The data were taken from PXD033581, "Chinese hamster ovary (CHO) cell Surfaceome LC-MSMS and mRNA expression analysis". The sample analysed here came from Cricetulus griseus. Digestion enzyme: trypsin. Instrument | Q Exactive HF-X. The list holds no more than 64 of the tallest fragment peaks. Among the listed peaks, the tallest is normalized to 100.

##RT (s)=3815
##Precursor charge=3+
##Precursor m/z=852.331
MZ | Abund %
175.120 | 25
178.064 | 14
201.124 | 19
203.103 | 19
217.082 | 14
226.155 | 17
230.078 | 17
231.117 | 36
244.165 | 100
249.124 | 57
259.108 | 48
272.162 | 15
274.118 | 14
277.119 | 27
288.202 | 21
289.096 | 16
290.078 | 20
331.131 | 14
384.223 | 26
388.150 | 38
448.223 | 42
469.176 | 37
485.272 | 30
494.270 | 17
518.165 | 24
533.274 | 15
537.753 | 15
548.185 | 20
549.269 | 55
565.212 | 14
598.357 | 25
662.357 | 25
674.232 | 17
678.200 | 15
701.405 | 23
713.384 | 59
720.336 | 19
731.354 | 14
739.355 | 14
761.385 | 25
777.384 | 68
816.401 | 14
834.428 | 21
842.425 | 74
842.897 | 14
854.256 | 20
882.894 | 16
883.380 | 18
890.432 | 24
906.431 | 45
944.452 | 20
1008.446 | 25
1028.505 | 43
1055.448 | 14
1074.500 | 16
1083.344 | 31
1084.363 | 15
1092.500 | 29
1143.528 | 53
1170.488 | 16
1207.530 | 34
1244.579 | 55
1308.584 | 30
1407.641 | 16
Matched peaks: 244.17 (y2); 448.22 (y4); 549.27 (y5); 662.36 (y6); 777.38 (y7); 906.43 (y8); 1092.50 (y9); 1207.53 (y10); 1308.58 (y11); 277.12 (b2); 226.16 (y2-H2O); 384.22 (y4-CH4SO); 485.27 (y5-CH4SO); 598.36 (y6-CH4SO); 713.38 (y7-CH4SO); 842.43 (y8-CH4SO); 1028.51 (y9-CH4SO); 1074.50 (y9-H2O); 537.75 (y9-H2O 2+); 1143.53 (y10-CH4SO); 1244.58 (y11-CH4SO); 1407.64 (y12-CH4SO); 259.11 (b2-H2O); 388.15 (b3-H2O); 249.12 (a2); 272.16 (int. ITG); 290.08 (int. C[+58.0055]GA)
Proposed peptide: EFEC[+58.0055]C[+58.0055]GANNYTDWEN[+0.9840]ITGM[+15.9949]PK
How sure: 0.90
Precursor neutral mass: 2553.971 Da